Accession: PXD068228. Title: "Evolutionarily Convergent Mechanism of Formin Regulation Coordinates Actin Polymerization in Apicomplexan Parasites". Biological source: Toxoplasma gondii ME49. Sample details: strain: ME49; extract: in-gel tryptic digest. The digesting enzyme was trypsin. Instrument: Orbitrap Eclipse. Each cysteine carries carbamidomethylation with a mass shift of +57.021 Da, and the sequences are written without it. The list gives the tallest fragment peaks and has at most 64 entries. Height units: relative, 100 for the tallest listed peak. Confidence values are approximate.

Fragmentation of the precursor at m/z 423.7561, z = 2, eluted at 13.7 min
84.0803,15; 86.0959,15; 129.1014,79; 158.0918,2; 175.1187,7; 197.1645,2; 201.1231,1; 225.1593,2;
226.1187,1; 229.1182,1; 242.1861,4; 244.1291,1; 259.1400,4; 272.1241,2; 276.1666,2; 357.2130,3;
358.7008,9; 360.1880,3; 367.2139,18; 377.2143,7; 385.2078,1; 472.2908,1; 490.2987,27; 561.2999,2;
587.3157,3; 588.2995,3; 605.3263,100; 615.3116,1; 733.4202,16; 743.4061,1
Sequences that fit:
* LKDLTTR | 99%
Modifications: none
Elemental formula: C36H67N11O12
Theoretical neutral mass: 845.4971 Da
Precursor error: +0.7 ppm
Explained intensity: 73%
Species: Toxoplasma gondii
Precursor neutral mass: 845.498 Da
What each peak is: 84.0803: immonium K-NH3 | 86.0959: immonium L/I | 158.0918: y1-NH3+ | 175.1187: y1+ | 201.1231: DL-CO internal | 225.1593: b2-NH3+ | 229.1182: DL internal | 242.1861: b2+ | 244.1291: KD internal | 259.1400: y2-NH3+ | 276.1666: y2+ | 357.2130: b3+ | 358.7008: y6-NH3++ | 360.1880: y3-NH3+ | 367.2139: y6++ | 377.2143: y3+ | 472.2908: y4-H2O+ | 490.2987: y4+ | 587.3157: y5-H2O+ | 588.2995: y5-NH3+ | 605.3263: y5+ | 733.4202: y6+